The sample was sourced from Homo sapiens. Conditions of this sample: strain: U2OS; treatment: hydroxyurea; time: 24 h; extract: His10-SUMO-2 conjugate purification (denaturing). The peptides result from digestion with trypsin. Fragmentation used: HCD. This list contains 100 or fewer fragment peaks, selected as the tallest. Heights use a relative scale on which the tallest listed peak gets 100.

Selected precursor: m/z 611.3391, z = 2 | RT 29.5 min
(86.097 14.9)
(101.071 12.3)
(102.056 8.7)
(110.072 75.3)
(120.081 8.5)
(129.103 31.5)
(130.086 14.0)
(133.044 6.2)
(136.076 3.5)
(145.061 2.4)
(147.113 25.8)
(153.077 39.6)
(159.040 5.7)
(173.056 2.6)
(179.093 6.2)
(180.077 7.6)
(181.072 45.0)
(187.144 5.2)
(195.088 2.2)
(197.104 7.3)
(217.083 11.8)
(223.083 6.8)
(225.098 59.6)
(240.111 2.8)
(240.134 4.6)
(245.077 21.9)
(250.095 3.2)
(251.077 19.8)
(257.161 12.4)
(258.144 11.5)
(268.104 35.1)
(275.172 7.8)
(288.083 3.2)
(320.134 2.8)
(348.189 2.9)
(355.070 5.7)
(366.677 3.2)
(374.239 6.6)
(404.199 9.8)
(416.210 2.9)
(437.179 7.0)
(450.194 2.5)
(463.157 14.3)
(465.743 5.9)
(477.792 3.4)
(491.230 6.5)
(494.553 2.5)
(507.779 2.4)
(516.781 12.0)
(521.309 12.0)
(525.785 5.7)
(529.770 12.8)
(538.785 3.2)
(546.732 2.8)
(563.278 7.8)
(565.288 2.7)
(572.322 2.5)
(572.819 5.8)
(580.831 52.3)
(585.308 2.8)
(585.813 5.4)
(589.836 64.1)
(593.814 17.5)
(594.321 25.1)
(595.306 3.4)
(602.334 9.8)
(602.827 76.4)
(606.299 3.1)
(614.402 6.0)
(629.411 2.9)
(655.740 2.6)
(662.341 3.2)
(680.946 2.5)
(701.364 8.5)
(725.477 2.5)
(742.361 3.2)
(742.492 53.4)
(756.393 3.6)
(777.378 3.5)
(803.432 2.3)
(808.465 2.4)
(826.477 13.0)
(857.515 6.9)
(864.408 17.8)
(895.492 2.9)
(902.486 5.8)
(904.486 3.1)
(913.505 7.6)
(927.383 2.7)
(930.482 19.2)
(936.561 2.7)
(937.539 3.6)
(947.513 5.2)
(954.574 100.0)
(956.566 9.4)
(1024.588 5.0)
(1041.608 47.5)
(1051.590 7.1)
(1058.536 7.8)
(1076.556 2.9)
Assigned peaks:
  147.113 y1+ +K
  275.172 y2+ +Q
  374.239 y3+ +V
  629.411 y5+ +RV
  742.492 y6+ +L
  857.515 y7+ +D
  954.574 y8+ +P
  477.792 y8++
  1041.608 y9+ +S
  521.309 y9++
  181.072 b1+ +[Carbamyl]-H
  268.104 b2+ +S
  947.513 b8+
  129.103 y1-H2O+
  130.086 y1-NH3+
  257.161 y2-H2O+
  258.144 y2-NH3+
  936.561 y8-H2O+
  937.539 y8-NH3+
  1024.588 y9-NH3+
  250.095 b2-H2O+
  366.677 b6-NH3++
  416.210 b7-NH3++
  930.482 b8-NH3+
  465.743 b8-NH3++
  1058.536 b9-NH3+
  529.770 b9-NH3++
  153.077 a1+
  240.111 a2+
  602.334 precursor-H2O++
  602.827 precursor-NH3++
  86.097 L/I immonium
  101.071 Q immonium
  110.072 H immonium
Likeliest peptide: [Carbamyl]-HSPDLRVVQK - 0.99
Formula: C52H88N18O16; Calculated monoisotopic mass: 1220.6626 Da; Share of listed intensity explained: 55%; From protein: MAX gene-associated protein (MGA, Q8IWI9); Protein's organism: Homo sapiens; Neutral mass: 1220.664 Da